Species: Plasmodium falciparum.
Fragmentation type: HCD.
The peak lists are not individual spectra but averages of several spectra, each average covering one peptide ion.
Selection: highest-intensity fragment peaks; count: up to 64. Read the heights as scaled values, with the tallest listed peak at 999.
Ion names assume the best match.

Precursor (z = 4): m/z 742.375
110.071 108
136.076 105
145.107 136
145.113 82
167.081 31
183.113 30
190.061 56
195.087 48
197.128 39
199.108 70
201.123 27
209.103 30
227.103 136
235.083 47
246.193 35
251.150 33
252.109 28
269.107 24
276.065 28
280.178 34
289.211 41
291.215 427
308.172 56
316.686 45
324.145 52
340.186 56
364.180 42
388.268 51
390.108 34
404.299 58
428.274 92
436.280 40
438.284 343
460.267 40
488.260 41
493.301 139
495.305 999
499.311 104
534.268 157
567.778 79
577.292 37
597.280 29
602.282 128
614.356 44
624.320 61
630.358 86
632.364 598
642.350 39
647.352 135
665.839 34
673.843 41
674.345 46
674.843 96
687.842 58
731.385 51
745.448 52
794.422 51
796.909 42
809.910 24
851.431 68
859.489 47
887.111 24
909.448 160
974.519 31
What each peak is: y_1 +K[iTRAQ4plex] 291.215, y_2 +F 438.284, y_3 +G 495.305, y_4 +H 632.364, y_4^2 316.686, y_5 +I 745.448, y_6 +N 859.489, y_7 +D 974.519, y_8^2 +C[Carbamidomethyl] 567.778, y_9^2 +L 624.320, y_10^2 +T 674.843, y_11^2 +L 731.385, y_12^2 +M 796.909, y_13^3 +H 577.292, y_21^3 887.111, b_1 +[iTRAQ4plex]-Y 308.172, b_3 +PE 534.268, b_4 +L 647.352, b_5 +F 794.422, b_6 +D 909.448, b_10^2 687.842, b_12^2 +ML 809.910, y_4-18 614.356, y_10-18^2 665.839, b_13-18^2 851.431, a_1 280.178, int. HG 195.087, int. PE-28 199.108, int. PE 227.103, int. IH 251.150, int. NH 252.109, int. HM 269.107, int. C[Carbamidomethyl]D 276.065, int. PEL 340.186, int. C[Carbamidomethyl]DN 390.108, int. LTLC[Carbamidomethyl] 488.260, int. PELFD 602.282, immonium H 110.071, immonium Y 136.076, cleaved tag 145.107
What it could be: {"[iTRAQ4plex]-YPELFDLTNHMLTLC[Carbamidomethyl]DNIHGFK[iTRAQ4plex]": "99%"}
Modified residues: an iTRAQ 4-plex tag on the N-terminus, carbamidomethylation on C15 and an iTRAQ 4-plex tag on K22
Chemical formula: C129[13C]6H204N32[15N]2O37S2
Matched intensity: 79%
Bonds covered: 18 of 21
Protein match: Merozoite surface protein 1 (MSP1, Q8I0U8)
Residues whose order the peaks leave open: P2-E3, L7-N9